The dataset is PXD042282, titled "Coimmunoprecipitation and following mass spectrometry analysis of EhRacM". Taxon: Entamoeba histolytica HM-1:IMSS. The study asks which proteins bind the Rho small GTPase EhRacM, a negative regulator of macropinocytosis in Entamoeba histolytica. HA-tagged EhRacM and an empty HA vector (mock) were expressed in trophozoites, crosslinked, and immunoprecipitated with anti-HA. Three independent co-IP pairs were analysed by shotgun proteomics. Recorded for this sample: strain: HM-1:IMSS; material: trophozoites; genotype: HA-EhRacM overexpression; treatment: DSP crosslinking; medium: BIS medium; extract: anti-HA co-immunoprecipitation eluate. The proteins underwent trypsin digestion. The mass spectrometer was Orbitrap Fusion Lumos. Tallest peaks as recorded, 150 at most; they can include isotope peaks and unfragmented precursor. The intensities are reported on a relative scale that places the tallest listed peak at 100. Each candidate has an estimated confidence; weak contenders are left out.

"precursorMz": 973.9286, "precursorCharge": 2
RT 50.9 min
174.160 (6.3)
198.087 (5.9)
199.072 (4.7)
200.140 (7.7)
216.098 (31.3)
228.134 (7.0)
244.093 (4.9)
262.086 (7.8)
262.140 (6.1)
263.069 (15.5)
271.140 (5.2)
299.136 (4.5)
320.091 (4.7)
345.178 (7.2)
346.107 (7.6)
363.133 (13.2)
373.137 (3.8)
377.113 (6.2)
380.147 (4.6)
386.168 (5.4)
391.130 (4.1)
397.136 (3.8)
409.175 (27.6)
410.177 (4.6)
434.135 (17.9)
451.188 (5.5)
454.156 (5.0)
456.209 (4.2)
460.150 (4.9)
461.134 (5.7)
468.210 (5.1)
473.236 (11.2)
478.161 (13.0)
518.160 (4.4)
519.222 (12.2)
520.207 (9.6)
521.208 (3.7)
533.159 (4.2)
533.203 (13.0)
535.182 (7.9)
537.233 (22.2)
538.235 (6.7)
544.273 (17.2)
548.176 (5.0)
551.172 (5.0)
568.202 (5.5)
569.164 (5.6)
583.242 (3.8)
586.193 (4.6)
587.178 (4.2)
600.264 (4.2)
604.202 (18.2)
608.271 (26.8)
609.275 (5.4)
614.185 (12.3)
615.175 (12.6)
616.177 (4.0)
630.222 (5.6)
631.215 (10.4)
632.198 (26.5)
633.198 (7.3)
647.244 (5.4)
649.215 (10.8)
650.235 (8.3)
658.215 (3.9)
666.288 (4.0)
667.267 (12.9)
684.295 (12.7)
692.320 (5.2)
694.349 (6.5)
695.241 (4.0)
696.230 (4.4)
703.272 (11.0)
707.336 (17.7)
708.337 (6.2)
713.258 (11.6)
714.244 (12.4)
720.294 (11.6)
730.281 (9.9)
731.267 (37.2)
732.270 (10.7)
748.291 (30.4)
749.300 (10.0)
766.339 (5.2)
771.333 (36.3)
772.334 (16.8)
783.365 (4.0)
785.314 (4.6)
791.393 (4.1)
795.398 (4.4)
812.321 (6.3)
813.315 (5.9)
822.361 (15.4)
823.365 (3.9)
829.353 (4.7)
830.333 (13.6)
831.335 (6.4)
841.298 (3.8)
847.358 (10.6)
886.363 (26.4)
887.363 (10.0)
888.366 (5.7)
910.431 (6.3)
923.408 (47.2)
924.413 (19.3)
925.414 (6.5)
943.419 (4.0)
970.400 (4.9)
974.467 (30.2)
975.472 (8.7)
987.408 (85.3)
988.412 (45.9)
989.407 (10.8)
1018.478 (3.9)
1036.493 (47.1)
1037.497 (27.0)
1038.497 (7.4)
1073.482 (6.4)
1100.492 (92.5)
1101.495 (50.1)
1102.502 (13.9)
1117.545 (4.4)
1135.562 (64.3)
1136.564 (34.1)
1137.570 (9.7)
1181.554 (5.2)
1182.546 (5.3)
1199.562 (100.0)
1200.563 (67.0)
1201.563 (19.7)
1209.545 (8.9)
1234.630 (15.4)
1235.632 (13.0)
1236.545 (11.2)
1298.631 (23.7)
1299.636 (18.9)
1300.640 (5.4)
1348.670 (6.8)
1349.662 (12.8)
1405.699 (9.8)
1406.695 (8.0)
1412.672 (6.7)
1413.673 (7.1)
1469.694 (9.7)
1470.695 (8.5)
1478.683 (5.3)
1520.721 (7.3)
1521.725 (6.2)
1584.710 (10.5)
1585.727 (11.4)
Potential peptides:
  TNM(ox)DGNVVITDYAQM(ox)DK, confident, 99%
Modifications: oxidation on M3 and oxidation on M15; Theoretical neutral mass: 1945.8397 Da; Protein: T-complex protein 1 subunit delta (EHI_114120, C4M419); Protein's organism: Entamoeba histolytica; Residues the ladder does not order: D16-K17
Assignments:
1199.562  y10
1100.492  y9
987.408  y8
1200.563  y10 isotope
1135.562  y10-CH4SO
1101.495  y9 isotope
923.408  y16²⁺
1036.493  y9-CH4SO
988.412  y8 isotope
731.267  b7-NH3
771.333  y6
1136.564  y10-CH4SO isotope
216.098  b2
748.291  b7
409.175  y3
1037.497  y9-CH4SO isotope
608.271  y5
632.198  b6-NH3
886.363  y7
1298.631  y11
537.233  y4
1201.563  y10 2nd isotope
1299.636  y11 isotope
434.135  int NM(ox)DG
707.336  y6-CH4SO
544.273  y5-CH4SO
772.334  y6 isotope
263.069  int M(ox)D
1234.630  y11-CH4SO
822.361  y7-CH4SO
1102.502  y9 2nd isotope
830.333  b8-NH3
363.133  b3
478.161  b4
1235.632  y11-CH4SO isotope
684.295  b7-CH4SO
519.222  y4-H2O
720.294  a7
473.236  y4-CH4SO
989.407  y8 2nd isotope
732.270  b7-NH3 isotope
847.358  b8
1584.710  y14
631.215  b6-H2O
749.300  b7 isotope
887.363  y7 isotope
730.281  b7-H2O
1405.699  y13-CH4SO
1137.570  y10-CH4SO 2nd isotope
1469.694  y13
520.207  y4-NH3
1470.695  y13 isotope
1406.695  y13-CH4SO isotope
535.182  b5
262.086  int NM(ox)
346.107  b3-NH3
1038.497  y9-CH4SO 2nd isotope
1520.721  y14-CH4SO
633.198  b6-NH3 isotope
345.178  y3-CH4SO
1413.673  y12 isotope
1348.670  y12-CH4SO
538.235  y4 isotope
1412.672  y12
831.335  b8-NH3 isotope
1521.725  y14-CH4SO isotope
377.113  int NM(ox)D
708.337  y6-CH4SO isotope
262.140  y2
198.087  b2-H2O
888.366  y7 2nd isotope
461.134  b4-NH3
386.168  int DGNV
1300.640  y11 2nd isotope
609.275  y5 isotope
271.140  int GNV
1181.554  y10-H2O
460.150  b4-H2O
199.072  b2-NH3
829.353  b8-H2O
320.091  int M(ox)DG
380.147  int TDY
410.177  y3 isotope
299.136  b3-CH4SO
518.160  b5-NH3
391.130  int QM(ox)D
943.419  b9-NH3
783.365  b8-CH4SO
823.365  y7-CH4SO isotope
521.208  y4-NH3 isotope